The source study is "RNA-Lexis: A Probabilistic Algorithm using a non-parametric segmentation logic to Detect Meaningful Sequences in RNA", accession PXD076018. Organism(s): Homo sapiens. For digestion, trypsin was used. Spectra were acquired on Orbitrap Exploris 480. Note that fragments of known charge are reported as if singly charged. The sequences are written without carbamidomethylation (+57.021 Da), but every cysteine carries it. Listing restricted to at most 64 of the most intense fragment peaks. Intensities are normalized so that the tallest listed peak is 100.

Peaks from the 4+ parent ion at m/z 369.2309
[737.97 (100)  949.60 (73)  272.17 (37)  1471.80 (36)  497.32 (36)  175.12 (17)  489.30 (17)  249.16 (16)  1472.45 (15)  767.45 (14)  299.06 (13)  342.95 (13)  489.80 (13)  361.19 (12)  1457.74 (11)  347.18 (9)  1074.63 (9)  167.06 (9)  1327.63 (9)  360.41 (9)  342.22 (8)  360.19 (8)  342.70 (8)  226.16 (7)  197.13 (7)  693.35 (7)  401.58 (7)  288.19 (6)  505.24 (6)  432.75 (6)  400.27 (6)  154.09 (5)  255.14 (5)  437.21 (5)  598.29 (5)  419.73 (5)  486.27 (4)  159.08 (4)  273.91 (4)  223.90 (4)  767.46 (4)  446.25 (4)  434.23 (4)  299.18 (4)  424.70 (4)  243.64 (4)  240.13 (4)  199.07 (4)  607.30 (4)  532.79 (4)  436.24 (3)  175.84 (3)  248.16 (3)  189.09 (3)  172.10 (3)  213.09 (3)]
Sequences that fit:
#1 GRKPAEKPLPKPR, 0.99
Precursor mass error: +0.4 ppm
Matched intensity: 28%
Protein match: Hepatoma-derived growth factor-related protein 2 (HDGFL2, Q7Z4V5)
Neutral mass: 1472.894 Da
Peaks accounted for: 175.12 -> y1; 272.17 -> y2; 400.27 -> y3; 497.32 -> y4; 249.16 -> y4^2; 342.22 -> b3; 767.45 -> b7; 432.75 -> b8^2; 489.30 -> b9^2; 1074.63 -> b10; 401.58 -> b11^3; 255.14 -> y2-NH3